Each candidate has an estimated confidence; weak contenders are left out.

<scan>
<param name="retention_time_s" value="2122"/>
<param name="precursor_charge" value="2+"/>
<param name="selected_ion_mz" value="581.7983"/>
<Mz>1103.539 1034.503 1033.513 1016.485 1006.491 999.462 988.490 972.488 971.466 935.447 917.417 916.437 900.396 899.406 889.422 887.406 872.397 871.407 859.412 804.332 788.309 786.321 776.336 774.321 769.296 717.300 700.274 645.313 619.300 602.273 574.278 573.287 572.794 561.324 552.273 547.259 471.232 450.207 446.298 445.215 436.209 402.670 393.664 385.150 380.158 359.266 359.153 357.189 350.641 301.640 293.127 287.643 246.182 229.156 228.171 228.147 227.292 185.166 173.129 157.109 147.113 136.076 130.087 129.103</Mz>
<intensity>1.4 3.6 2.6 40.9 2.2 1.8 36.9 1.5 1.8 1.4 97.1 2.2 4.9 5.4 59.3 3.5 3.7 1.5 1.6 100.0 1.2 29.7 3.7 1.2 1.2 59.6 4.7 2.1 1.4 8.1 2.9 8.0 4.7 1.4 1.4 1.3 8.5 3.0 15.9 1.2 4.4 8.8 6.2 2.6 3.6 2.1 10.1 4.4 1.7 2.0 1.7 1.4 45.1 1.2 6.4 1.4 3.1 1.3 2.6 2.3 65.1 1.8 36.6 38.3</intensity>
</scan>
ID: RAENMDSIVK, confident, 99%
Modified residues: none; Precursor error: +0.7 ppm
Fragment assignments: 804.33 b(7), 917.42 b(8), 147.11 y(1), 717.30 b(6), 889.42 a(8), 246.18 y(2), 1016.49 b(9), 129.10 y(1)-H2O, 988.49 a(9), 130.09 y(1)-NH3, 786.32 b(7)-H2O, 446.30 y(4), 359.15 b(6)++, 402.67 b(7)++, 471.23 b(4), 602.27 b(5), 573.29 prec-NH3++, 228.17 y(2)-H2O, 393.66 b(7)-H2O++, 899.41 b(8)-H2O, 900.40 b(8)-NH3, 572.79 prec-H2O++, 700.27 b(6)-NH3, 357.19 b(3), 776.34 a(7), 450.21 b(8)-H2O++, 574.28 a(5), 1006.49 y(9), 359.27 y(3), 301.64 b(5)++, 999.46 b(9)-NH3, 350.64 b(6)-NH3++, 293.13 b(5)-NH3++, 935.45 y(8), 561.32 y(5), 228.15 b(2), 229.16 y(2)-NH3

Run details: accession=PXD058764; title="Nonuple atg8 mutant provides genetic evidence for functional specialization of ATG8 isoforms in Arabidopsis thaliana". Organism of origin: Arabidopsis thaliana. Proteins were subjected to digestion with trypsin. Mass spectrometer: Orbitrap Exploris 480. Fragmentation method: HCD.